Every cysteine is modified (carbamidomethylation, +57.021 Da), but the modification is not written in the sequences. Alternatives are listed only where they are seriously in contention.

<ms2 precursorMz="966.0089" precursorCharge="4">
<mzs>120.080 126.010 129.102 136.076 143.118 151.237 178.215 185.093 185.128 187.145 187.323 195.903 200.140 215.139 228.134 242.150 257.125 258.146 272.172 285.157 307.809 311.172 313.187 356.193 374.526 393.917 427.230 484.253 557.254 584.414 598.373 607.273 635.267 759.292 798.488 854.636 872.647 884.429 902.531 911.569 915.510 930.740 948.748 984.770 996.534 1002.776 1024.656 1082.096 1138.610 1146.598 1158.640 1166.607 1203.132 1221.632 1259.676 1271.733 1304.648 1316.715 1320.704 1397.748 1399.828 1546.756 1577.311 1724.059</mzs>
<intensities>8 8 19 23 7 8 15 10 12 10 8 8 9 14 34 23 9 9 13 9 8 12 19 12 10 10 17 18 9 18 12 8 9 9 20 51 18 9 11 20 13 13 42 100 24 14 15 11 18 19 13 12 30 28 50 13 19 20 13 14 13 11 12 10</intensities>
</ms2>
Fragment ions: nothing assigned
Top hit: none found
Observed mass: 3860.006 Da

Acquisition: Origin (species): Borreliella burgdorferi. Sample conditions: run type: fraction series; strain: B31-5A4; extract: total proteome, high pH reversed-phase fractionation; fraction: fraction 4.